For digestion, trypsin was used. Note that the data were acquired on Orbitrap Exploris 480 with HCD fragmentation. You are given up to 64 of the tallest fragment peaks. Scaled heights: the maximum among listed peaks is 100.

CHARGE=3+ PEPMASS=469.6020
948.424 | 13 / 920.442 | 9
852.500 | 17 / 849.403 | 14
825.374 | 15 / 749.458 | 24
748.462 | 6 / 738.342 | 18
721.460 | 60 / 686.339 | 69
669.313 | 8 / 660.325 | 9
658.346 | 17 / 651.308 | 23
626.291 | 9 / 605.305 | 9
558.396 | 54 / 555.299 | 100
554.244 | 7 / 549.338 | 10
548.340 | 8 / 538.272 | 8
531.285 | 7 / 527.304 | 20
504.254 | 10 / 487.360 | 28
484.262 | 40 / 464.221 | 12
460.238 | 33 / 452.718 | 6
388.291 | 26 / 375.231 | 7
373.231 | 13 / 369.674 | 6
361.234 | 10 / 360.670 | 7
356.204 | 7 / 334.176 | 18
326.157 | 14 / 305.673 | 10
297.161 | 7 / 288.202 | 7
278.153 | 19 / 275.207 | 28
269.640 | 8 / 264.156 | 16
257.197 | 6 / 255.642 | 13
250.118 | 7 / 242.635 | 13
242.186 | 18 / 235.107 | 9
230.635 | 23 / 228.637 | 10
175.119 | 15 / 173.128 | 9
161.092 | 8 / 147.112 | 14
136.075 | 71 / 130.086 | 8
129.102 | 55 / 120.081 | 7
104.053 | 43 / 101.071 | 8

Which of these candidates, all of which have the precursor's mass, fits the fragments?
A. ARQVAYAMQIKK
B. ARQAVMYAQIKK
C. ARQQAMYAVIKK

Answer: C (ARQQAMYAVIKK). Matched ions (b and y): 4 for A, 4 for B and 16 for C.

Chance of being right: 99%
Peak annotations:
y1 147.112
y2 275.207
y3 388.291
y4 487.360
y5 558.396
y6 721.460
y6^2 361.234
y7 852.500
b3 356.204
b4 484.262
b4^2 242.635
b5 555.299
b5^2 278.153
b6 686.339
b7 849.403
b8 920.442
y1-H2O 129.102
y1-NH3 130.086
y2-H2O 257.197
b5-NH3 538.272
b5-NH3^2 269.640
b6-NH3 669.313
a5 527.304
a6 658.346
int(YA) 235.107
int(IK) 242.186
int(YAV) 334.176
Imm-Q 101.071
Imm-M 104.053
Imm-Y 136.075